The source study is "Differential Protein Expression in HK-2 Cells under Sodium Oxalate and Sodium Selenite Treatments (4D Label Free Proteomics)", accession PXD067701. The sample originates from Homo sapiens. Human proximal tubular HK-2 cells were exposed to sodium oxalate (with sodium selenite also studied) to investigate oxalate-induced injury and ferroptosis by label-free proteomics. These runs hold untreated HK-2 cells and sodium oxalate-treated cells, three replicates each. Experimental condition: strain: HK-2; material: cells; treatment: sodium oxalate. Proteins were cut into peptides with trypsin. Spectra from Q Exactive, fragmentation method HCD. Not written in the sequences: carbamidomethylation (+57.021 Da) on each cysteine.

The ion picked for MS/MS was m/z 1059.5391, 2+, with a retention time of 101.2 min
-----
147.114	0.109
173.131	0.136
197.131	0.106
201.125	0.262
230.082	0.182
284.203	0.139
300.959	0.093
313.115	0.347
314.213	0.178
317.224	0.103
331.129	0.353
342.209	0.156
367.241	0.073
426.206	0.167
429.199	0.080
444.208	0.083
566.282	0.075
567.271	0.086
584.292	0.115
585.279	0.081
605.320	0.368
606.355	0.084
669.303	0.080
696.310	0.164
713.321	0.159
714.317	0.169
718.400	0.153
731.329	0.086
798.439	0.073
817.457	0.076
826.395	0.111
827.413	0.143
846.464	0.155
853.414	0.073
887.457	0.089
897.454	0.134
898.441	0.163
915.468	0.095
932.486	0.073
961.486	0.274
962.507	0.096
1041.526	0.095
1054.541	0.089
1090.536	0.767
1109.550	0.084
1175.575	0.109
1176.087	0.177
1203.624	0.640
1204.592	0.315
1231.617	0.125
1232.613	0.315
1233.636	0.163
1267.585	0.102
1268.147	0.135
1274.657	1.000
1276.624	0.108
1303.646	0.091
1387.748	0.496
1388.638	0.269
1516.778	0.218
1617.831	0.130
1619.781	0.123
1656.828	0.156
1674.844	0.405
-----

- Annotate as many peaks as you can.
  y1+ 147.114; y3+ 317.224; y5+ 605.320; y6+ 718.400; y7+ 846.464; y8+ 961.486; y9+ 1090.536; y10+ 1203.624; y11+ 1274.657; y12+ 1387.748; y13+ 1516.778; y14+ 1617.831; y15+ 1674.844; b2+ 230.082; b3+ 331.129; b4+ 444.208; b7+ 731.329; b9+ 915.468; y15-H2O+ 1656.828; b3-H2O+ 313.115; b4-H2O+ 426.206; b7-H2O+ 713.321; b8-H2O+ 826.395; b9-H2O+ 897.454; b9-NH3+ 898.441; a9+ 887.457

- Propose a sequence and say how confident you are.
  DNTLGTEIAIEDQICQGLK
Certainty: almost certain
Also possible: n/a

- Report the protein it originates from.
  Non-selective voltage-gated ion channel VDAC2 (VDAC2, P45880), residues 89 to 107.

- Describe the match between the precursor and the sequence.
  The m/z should be 1059.5228 in theory, so the error is +15.4 ppm.

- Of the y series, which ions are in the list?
  y1, y3, y5, y6, y7, y8, y9, y10, y11, y12, y13, y14 and y15.

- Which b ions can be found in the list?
  b2, b3, b4, b7 and b9.